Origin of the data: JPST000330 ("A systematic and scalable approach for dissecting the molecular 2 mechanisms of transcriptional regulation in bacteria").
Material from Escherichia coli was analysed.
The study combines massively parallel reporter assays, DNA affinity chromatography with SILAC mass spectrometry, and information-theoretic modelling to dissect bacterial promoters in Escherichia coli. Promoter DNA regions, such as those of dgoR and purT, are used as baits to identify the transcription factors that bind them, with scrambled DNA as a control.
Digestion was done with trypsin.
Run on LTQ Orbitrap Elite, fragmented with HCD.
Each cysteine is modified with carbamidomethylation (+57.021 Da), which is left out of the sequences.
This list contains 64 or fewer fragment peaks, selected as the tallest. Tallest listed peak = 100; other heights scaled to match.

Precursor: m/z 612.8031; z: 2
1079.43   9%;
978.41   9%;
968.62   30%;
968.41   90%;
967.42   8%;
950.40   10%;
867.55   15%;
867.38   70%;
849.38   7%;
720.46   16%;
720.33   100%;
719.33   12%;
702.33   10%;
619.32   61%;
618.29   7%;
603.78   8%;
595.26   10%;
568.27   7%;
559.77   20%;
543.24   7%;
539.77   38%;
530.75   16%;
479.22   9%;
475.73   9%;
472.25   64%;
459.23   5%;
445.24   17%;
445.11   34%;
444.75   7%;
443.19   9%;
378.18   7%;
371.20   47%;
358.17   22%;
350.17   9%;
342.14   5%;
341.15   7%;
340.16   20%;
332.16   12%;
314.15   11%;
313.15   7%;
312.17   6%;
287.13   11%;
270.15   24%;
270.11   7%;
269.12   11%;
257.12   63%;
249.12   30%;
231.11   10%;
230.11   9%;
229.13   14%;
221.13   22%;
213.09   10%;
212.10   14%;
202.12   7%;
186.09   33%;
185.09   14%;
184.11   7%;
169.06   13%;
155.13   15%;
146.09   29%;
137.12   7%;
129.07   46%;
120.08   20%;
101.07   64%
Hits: {"AGQTFTFTTDK[Label:13C(6)15N(2)]": "99%"}
PTMs: a heavy SILAC label on K11
Chemical formula: C48[13C]6H81N11[15N]2O19
Calculated mass: 1223.5914 Da
Precursor error: +0.2 ppm
Explained intensity: 41%
Bond coverage: 8 of 10
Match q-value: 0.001
Species: Escherichia coli
Precursor neutral mass: 1223.592 Da
Order not fixed by the main ion series: A1-G2, F5-T6
Fragment assignments: 101.07 (a2) | 120.08 (F immonium) | 129.07 (b2) | 137.12 (y1-H2O) | 155.13 (y1) | 229.13 (a3) | 257.12 (b3) | 269.12 (int GQT-H2O) | 270.15 (y2) | 287.13 (int GQT) | 332.16 (int TFT-H2O) | 340.16 (b4-H2O) | 341.15 (b4-NH3) | 350.17 (int TFT) | 358.17 (b4) | 371.20 (y3) | 472.25 (y4) | 539.77 (y9-H2O(2+)) | 619.32 (y5)